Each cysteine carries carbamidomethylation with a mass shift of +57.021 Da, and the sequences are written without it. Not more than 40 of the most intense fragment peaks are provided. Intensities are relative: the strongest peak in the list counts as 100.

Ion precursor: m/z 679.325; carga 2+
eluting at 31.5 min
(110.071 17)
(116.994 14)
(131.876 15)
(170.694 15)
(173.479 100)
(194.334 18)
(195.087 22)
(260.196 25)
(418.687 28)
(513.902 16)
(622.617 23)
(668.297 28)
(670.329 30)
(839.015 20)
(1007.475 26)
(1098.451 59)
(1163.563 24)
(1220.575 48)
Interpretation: HGGVDAMSVEDLK, very likely
Modified residues: none
Cleavages seen: 4 of 12
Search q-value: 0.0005
From protein: Ribosomal protein (rpl1a, B6K2R5)
Organism: Schizosaccharomyces japonicus
Order not fixed by the main ion series: G3-V4, D5-D11, L12-K13
Matched peaks:
y2 +LK: 260.20
y9: 1007.48
y11 +GV: 1163.56
y12 +G: 1220.58
b2 +HG: 195.09
b11: 1098.45
b9-18^2+: 418.69
precursor-18^2+: 670.33
immonium H: 110.07

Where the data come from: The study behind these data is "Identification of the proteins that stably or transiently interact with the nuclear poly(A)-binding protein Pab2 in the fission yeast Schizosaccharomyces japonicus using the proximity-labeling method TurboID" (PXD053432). Sample source (organism): Schizosaccharomyces japonicus. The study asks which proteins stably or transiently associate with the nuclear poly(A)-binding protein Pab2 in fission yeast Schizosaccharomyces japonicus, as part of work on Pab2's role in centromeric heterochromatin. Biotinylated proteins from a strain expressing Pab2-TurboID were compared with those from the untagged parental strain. Experimental condition: material: vegetative cells; genotype: Pab2-TurboID fusion; treatment: bait: Pab2-TurboID proximity labeling; extract: streptavidin enrichment of biotinylated proteins. Peptides were generated by digestion with trypsin. The instrument in this experiment was Orbitrap Fusion; ions were fragmented by HCD.